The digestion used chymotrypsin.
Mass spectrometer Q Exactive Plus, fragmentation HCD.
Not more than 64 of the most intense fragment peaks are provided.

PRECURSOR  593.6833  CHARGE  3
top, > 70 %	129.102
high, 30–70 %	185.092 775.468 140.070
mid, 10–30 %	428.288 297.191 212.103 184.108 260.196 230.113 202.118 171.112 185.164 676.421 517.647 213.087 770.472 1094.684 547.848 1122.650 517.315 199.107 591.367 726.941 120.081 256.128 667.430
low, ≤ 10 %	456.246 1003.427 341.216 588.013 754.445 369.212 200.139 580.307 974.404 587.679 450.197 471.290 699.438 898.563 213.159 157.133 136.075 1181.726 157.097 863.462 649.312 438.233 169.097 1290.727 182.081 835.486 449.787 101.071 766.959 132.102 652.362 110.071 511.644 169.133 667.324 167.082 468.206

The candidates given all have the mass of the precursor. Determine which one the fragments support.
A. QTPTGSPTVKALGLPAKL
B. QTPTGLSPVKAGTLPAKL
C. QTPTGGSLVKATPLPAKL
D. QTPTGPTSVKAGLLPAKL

QTPTGLSPVKAGTLPAKL, labeled B. Ion matches (b and y): 7 for A, 15 for B, 7 for C and 7 for D.

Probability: 99%
Labelled peaks: a1 = 101.071, y1 = 132.102, int(SP-CO) = 157.097, int(SP-H2O) = 167.082, int(PA) = 169.097, int(GL) = 171.112, int(SP) = 185.092, int(TP) = 199.107, int(KA) = 200.139, a2 = 202.118, b2-H2O = 212.103, b2-NH3 = 213.087, b2 = 230.113, int(PTG) = 256.128, y2 = 260.196, int(PAK) = 297.191, y7-H2O(2+) = 341.216, int(PTGL) = 369.212, y4 = 428.288, y9(2+) = 449.787, int(PTGLS) = 456.246, b5-NH3 = 468.206, y16(3+) = 517.315, y16(3+) iso1 = 517.647, y11(2+) = 547.848, b6-H2O = 580.307, p-H2O(3+) = 587.679, p-NH3(3+) = 588.013, y12(2+) = 591.367, y14(2+) = 676.421, y7 = 699.438, y15(2+) = 726.941, y16-NH3(2+) = 766.959, y8 = 770.472, y16(2+) = 775.468, b9-H2O = 863.462, y9 = 898.563, y11 = 1094.684, y12 = 1181.726